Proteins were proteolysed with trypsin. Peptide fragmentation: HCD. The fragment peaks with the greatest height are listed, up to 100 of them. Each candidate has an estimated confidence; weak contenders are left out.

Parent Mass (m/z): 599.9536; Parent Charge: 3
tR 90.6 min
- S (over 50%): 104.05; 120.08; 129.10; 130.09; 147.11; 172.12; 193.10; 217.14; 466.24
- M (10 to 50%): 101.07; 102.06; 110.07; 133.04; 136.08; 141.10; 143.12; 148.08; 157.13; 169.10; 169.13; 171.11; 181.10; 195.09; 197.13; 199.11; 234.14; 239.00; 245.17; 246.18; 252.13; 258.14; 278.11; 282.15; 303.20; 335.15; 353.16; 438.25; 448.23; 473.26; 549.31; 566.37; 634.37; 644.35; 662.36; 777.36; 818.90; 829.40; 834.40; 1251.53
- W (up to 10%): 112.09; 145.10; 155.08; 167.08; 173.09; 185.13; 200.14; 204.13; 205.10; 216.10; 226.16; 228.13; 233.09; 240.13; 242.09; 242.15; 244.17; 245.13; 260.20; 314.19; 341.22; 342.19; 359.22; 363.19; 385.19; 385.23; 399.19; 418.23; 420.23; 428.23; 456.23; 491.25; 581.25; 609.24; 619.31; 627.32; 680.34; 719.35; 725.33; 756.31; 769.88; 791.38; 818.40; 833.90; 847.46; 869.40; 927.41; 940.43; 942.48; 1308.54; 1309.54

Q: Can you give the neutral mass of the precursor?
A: M = (m/z − 1.00728) × 3 = 1796.839 Da.

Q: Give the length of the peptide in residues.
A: It has 16 residues.

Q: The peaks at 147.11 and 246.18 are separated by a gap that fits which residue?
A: The interval measures 99.07 and matches valine (V), residue mass 99.07.

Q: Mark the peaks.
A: 147.11 is y1 +K, 246.18 is y2 +V, 303.20 is y3 +G, 418.23 is y4 +D, 725.33 is y6 +C(+57.02)F, 927.41 is y8 +AM, 777.36 is y14^2, 833.90 is y15^2 +L, 245.13 is b2 +ML, 942.48 is b9, 129.10 is y1-H2O, 130.09 is y1-NH3, 217.14 is a2, 385.19 is internal GNGR, 102.06 is imm. E, 104.05 is imm. M, 112.09 is imm. R-NH3, 120.08 is imm. F, 133.04 is imm. C(cam), 834.40 is y15^2 isotope

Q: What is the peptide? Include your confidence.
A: MLGNGRLEAMC(+57.02)FDGVK, very strong
Likely also present: HGGTIPVVPTAEFQDRISGASEK [z=4] - 195.09 is b2, 353.16 is b4, 363.19 is y3, 466.24 is b5, 491.25 is y5, 662.36 is b7, 847.46 is y8